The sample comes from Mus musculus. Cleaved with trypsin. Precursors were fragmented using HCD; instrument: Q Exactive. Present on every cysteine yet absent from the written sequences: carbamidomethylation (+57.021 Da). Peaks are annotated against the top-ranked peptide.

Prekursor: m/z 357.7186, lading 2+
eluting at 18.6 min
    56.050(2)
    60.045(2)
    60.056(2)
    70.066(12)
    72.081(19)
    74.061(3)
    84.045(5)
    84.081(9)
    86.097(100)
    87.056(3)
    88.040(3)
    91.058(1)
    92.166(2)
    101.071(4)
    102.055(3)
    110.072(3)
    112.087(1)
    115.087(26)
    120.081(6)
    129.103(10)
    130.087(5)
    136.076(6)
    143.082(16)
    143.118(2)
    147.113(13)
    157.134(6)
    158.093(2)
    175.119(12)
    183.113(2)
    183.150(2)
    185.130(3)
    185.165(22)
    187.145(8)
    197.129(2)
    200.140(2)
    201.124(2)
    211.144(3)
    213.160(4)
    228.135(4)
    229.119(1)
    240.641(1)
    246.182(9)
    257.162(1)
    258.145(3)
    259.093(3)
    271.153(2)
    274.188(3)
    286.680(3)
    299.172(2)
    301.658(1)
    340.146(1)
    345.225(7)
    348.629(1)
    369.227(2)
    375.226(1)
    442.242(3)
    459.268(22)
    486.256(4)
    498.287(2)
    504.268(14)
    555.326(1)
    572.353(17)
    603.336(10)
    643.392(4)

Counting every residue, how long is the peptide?
The peptide has 7 residues.

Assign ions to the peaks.
* 175.119 = y1
* 274.188 = y2
* 345.225 = y3
* 459.268 = y4
* 572.353 = y5
* 286.680 = y5++
* 643.392 = y6
* 143.082 = b2
* 158.093 = y1-NH3
* 257.162 = y2-NH3
* 442.242 = y4-NH3
* 555.326 = y5-NH3
* 115.087 = a2
* 157.134 = internal-AL-CO
* 185.130 = internal-AL
* 200.140 = internal-LN-CO
* 228.135 = internal-LN
* 299.172 = internal-ALN
* 72.081 = imm. V
* 86.097 = imm. L/I
* 87.056 = imm. N
* 112.087 = imm. R-NH3

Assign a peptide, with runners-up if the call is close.
1) AALNAVR - 0.99

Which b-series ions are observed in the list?
b2.

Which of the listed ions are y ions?
y1, y2, y3, y4, y5 and y6.

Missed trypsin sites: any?
None were missed.

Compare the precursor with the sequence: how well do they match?
Theory gives m/z 357.7165; the error is then +5.9 ppm.